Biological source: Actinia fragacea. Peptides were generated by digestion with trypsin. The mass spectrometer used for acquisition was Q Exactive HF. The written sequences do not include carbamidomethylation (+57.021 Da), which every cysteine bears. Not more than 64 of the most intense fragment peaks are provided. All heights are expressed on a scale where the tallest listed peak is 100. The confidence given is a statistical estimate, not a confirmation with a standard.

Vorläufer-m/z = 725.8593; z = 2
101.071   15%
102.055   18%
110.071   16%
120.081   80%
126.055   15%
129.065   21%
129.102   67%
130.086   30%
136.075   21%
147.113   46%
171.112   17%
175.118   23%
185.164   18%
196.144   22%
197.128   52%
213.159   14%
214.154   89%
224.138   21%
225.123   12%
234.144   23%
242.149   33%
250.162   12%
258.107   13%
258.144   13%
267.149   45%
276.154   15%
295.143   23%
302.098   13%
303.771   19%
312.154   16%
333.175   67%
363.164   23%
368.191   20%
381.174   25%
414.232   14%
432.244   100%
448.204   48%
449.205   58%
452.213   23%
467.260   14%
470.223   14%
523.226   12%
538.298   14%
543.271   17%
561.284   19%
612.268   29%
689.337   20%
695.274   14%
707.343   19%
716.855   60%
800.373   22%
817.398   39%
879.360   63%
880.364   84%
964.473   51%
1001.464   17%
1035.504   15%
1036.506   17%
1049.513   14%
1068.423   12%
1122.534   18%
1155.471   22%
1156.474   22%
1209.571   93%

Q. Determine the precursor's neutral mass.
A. 1449.704 Da, calculated as (m/z − 1.00728) × 2.

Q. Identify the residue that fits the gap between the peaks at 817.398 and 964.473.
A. Gap of 147.075 observed, consistent with residue mass 147.068 for phenylalanine (F).

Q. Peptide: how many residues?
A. Length: 13 residues.

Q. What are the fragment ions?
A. {"147.113": "y1", "234.144": "y2", "432.244": "y4", "561.284": "y5", "689.337": "y6", "817.398": "y7", "964.473": "y8", "1035.504": "y9", "1122.534": "y10", "1209.571": "y11", "242.149": "b2", "129.102": "y1-H2O", "130.086": "y1-NH3", "414.232": "y4-H2O", "543.271": "y5-H2O", "800.373": "y7-NH3", "224.138": "b2-H2O", "225.123": "b2-NH3", "312.154": "b3-NH3", "470.223": "b5-NH3", "1001.464": "b9-H2O", "101.071": "a1", "214.154": "a2", "716.855": "prec-H2O++", "258.107": "internal QE", "102.055": "Imm-E", "120.081": "Imm-F", "1036.506": "y9 isotope"}

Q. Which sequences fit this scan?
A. QLSSAFQQEPTSK
Est. probability: 99%

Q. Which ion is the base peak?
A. The peak at m/z 432.244 comes from y4, that is, the last 4 residues (PTSK), charge 1+.